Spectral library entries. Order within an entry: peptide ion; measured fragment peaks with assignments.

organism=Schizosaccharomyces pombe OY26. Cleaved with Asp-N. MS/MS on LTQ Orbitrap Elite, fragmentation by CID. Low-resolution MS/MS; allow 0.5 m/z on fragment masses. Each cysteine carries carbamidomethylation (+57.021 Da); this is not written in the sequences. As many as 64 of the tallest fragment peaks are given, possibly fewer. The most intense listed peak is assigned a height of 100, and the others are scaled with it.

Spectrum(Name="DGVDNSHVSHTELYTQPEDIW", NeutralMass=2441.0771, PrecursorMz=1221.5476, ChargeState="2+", mz=np.array([427.2, 453.2, 455.2, 456.2, 659.3, 660.4, 696.8, 769.4, 778.6, 819.8, 824.3, 825.4, 829.3, 847.4, 874.9, 884.1, 892.9, 911.3, 1005.6, 1006.4, 1045.4, 1048.3, 1049.5, 1054.1, 1055.0, 1062.2, 1063.0, 1063.6, 1102.5, 1106.7, 1110.8, 1111.6, 1119.4, 1120.0, 1120.7, 1164.8, 1165.6, 1190.7, 1278.5, 1279.5, 1280.7, 1374.7, 1391.6, 1392.6, 1393.7, 1554.7, 1555.7, 1556.7, 1637.8, 1638.7, 1639.8, 1655.7, 1656.8, 1657.8, 1668.8, 1669.7, 1765.8, 1766.8, 1767.8, 1768.8, 1783.9, 1784.9, 1785.9, 1787.0]), intensity=np.array([15, 8, 22, 8, 66, 25, 14, 8, 11, 16, 12, 7, 9, 8, 7, 21, 41, 7, 18, 10, 8, 7, 7, 14, 31, 10, 13, 52, 9, 9, 20, 21, 11, 39, 22, 8, 8, 8, 18, 15, 7, 10, 39, 32, 12, 33, 40, 21, 12, 21, 11, 10, 12, 9, 9, 9, 18, 30, 21, 7, 64, 100, 46, 12]), label=["", "", "", "", "y5", "y5 iso1", "", "", "", "", "b8", "b8 iso1", "", "", "", "", "", "b9", "b18^2", "", "", "b10", "", "", "", "", "b19^2", "", "", "", "", "", "", "", "", "", "", "", "b12", "b12 iso1", "", "b13-17", "b13", "b13 iso1", "", "b14", "b14 iso1", "", "b15-18", "b15-17", "b15-17 iso1", "b15", "b15 iso1", "", "", "", "b16-18", "b16-17", "b16-17 iso1", "", "b16", "", "", ""])
Certainty: almost certain, 99%